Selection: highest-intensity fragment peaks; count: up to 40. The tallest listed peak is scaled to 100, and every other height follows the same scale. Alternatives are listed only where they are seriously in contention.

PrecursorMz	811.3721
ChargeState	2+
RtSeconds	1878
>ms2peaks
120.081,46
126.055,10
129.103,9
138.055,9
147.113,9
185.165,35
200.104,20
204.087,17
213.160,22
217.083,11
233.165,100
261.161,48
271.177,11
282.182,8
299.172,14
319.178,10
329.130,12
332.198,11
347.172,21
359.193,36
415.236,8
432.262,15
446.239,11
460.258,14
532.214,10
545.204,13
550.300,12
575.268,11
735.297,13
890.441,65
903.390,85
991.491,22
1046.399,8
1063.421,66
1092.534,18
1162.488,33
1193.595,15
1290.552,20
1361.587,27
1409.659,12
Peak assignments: y1 +K 147.113; y3 +PD 359.193; y5 +SE 575.268; y6 +C(cam) 735.297; y8 +PA 903.390; y9 +C(cam) 1063.421; y9²⁺ 532.214; y10 +V 1162.488; y12 +GA 1290.552; y13 +A 1361.587; b2 +FI 261.161; b3 +A 332.198; b5 +GA 460.258; y1-H2O 129.103; y9-NH3 1046.399; a2 233.165; a5 432.262; AGA internal 200.104; SE internal 217.083; AGAV internal 299.172; C(cam)PA internal 329.130; PAC(cam)SE internal 545.204; imm F 120.081
ID: FIAGAVC(cam)PAC(cam)SEPDK - 0.99
Elemental formula: C69H108N18O23S2
Error: +1.3 ppm
Share of listed intensity explained: 67%
Bonds covered: 9 of 14
Observed mass: 1620.730 Da
Probably co-isolated: VLSETTTPNEFNAAK/2 at m/z 811.41, with b2 213.160; y5 550.300; y8 890.441; y9 991.491; y10 1092.534; y13 1409.659

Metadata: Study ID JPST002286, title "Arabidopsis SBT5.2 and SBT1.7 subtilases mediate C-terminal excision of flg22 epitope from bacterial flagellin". The study sought Arabidopsis apoplastic proteases that cleave bacterial flagellin at the C-terminus of the flg22 epitope. Proteins secreted into submerged culture medium were separated by native two-dimensional electrophoresis, active gel pieces were found with a fluorescence-quenching substrate and identified by in-gel digestion proteomics. Flagellin digests made with medium from wild-type and subtilase mutant plants were compared, and the leaf apoplast proteome was compared with the submerged culture medium proteome. Sample details: organism: Arabidopsis thaliana; strain: Columbia; material: submerged culture medium; genotype: wild type; medium: B5 liquid medium with 1% sucrose; extract: Lys-C/trypsin digest. Digestion was done with trypsin. Peptides were fragmented with HCD and the spectra were recorded on Q Exactive.